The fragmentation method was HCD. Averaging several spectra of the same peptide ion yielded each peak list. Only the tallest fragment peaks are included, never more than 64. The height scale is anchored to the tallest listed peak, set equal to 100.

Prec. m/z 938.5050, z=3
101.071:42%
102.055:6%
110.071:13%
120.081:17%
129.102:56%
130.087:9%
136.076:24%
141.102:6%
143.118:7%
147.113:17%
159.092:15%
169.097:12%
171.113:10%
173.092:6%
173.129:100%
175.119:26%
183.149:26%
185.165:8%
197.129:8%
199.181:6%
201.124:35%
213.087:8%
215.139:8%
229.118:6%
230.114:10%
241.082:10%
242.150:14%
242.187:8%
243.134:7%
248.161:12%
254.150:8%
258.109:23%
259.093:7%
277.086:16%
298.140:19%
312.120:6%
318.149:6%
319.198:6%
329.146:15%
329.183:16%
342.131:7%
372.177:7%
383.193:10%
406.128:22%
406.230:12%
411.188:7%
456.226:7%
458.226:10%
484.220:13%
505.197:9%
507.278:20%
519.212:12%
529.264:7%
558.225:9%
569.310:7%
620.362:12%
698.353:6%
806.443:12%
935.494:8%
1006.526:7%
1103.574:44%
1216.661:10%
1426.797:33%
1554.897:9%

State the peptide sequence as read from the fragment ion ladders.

For the precursor at m/z 938.5050 in charge state 3+, the neutral mass is 2812.493 Da.

Here is the y series, read from the C-terminus and starting from water plus a proton (19.018):
y1 147.113: +128.095 = K
y2 248.161: +101.048 = T
y3 319.198: +71.037 = A
y4 406.230: +87.032 = S
y5 507.278: +101.048 = T
y6 620.362: +113.084 = L/I
y7 806.443: +186.081 = W
y8 935.494: +129.051 = E
y9 1006.526: +71.032 = A
y10 1103.574: +97.048 = P
y11 1216.661: +113.087 = L/I
y13 1426.797: +210.136 = perhaps L/I + P (order unknown)
y14 1554.897: +128.100 = K
Last y -> MH+ (whole peptide): 1258.60 = an unresolved gap

b-ion ladder, read starting at the N-terminus, from a single proton (1.007):
b2 201.124: +200.117 = perhaps L/I + S, or T + V (order unknown)
b3 329.183: +128.059 = Q
b4 458.226: +129.043 = E
b5 529.264: +71.038 = A

Between the cleavages of b 529.264 and y 1554.897, by the precursor mass: 730.35 = an unresolved gap

Result: [gap 200.117]QEA[gap 730.35]K[gap 210.136]LPAEWLTSATK, incomplete where a mass is shown. Read L as L or I.

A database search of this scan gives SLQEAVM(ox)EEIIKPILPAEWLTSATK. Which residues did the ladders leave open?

- SL: calculated 200.116, observed 200.117
- VM(ox)EEII: calculated 730.357, observed 730.35
- PI: calculated 210.137, observed 210.136
Total: 2812.493 Da calculated, 2812.493 Da from the precursor.

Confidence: almost certain, 99%
Ions assigned:
y1+: 147.113
y2+: 248.161
y3+: 319.198
y4+: 406.230
y5+: 507.278
y6+: 620.362
y7+: 806.443
y8+: 935.494
y9+: 1006.526
y10+: 1103.574
y11+: 1216.661
y13+: 1426.797
y14+: 1554.897
b2+: 201.124
b3+: 329.183
b4+: 458.226
b5+: 529.264
y1-H2O+: 129.102
y1-NH3+: 130.087
a2+: 173.129
internal PA-CO: 141.102
internal AV-CO: 143.118
internal PA: 169.097
internal AV: 171.113
internal AT: 173.092
internal LT-H2O: 197.129
internal LT: 215.139
internal QE-CO: 230.114
internal EE-H2O: 241.082
internal LQ: 242.150
internal IK: 242.187
internal EI: 243.134
internal QE: 258.109
internal EE: 259.093
internal M(ox)E: 277.086
internal PAE: 298.140
internal AVM(ox): 318.149
internal QEA: 329.146
internal EEI: 372.177
internal M(ox)EE: 406.128
internal PAEW: 484.220
internal VM(ox)EE: 505.197
internal M(ox)EEI: 519.212
internal PAEWLT: 698.353
immonium Q: 101.071
immonium E: 102.055
immonium W: 159.092